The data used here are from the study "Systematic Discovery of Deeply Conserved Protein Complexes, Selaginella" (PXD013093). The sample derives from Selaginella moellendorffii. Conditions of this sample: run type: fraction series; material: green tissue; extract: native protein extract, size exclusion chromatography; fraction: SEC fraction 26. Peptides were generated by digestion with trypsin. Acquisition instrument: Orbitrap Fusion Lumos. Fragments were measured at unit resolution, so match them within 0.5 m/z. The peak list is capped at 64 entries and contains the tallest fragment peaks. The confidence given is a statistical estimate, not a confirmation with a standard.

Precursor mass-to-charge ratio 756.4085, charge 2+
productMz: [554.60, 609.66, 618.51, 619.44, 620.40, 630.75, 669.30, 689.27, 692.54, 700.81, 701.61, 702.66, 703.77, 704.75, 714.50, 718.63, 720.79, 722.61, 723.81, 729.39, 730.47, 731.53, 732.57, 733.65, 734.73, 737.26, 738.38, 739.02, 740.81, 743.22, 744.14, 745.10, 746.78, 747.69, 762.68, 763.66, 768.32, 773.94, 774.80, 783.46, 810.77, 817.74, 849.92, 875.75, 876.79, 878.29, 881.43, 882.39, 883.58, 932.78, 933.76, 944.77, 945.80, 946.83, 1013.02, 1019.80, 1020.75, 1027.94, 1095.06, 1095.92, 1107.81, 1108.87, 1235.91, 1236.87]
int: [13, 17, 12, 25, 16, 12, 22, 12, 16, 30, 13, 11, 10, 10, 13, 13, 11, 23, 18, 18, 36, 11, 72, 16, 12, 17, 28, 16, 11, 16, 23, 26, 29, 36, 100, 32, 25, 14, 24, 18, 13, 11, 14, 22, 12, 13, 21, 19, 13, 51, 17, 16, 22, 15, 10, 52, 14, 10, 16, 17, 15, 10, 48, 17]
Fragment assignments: 762.68 is y6+ | 732.57 is b7-H2O+ | 1019.80 is y9+ | 932.78 is y8+ | 1235.91 is y11+ | 747.69 is precursor-H2O++ | 763.66 is y6+ iso1 | 619.44 is b6-H2O+ | 875.75 is y7+ | 1236.87 is y11+ iso1 | 933.76 is y8+ iso1 | 733.65 is b7-H2O+ iso1 | 1020.75 is y9+ iso1 | 618.51 is y11++ | 876.79 is y7+ iso1
Interpretation: YLSESGIPYTIIR [doubtful]; else YLSESGLPYTIIR [doubtful]